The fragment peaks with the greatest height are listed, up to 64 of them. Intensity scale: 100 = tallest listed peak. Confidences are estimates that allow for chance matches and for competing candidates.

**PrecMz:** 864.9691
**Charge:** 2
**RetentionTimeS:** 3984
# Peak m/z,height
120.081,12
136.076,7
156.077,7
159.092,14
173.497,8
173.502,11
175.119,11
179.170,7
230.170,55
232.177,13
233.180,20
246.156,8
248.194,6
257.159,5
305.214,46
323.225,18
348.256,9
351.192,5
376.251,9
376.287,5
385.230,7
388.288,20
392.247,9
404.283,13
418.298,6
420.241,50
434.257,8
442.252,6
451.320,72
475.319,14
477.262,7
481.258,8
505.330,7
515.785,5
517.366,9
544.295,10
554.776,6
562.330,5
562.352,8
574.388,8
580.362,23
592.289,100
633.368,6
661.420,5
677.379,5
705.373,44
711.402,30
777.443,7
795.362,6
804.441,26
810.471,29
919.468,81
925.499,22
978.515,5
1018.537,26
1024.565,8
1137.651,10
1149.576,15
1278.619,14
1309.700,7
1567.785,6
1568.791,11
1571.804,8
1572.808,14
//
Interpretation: (+304.21)-DGDIVDVMEK(+304.21)
Reliability: 99%
Next best: n/a
Molecular formula: C62[13C]14H127N13[15N]4O25S
Precursor error: -1.4 ppm
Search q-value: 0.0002
Precursor neutral mass: 1727.924 Da
Order not shown by the fragments: none
Fragment annotation: 592.289 [b3]; 919.468 [b6]; 451.320 [y1]; 420.241 [b1]; 305.214 [whole tag]; 705.373 [b4]; 711.402 [y3]; 810.471 [y4]; 804.441 [b5]; 1018.537 [b7]; 580.362 [y2]; 925.499 [y5]; 1149.576 [b8]; 1278.619 [b9]; 1137.651 [y7]; 392.247 [a1]; 1024.565 [y6]; 562.352 [y2-H2O]; 477.262 [b2]; 1309.700 [y9]; 677.379 [a4]

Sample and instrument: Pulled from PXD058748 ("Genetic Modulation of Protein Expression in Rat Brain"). The sample was taken from Rattus norvegicus. Sample details: material: whole brain. Digestion of the proteins employed trypsin. Acquisition details: instrument Orbitrap Fusion, fragmentation HCD.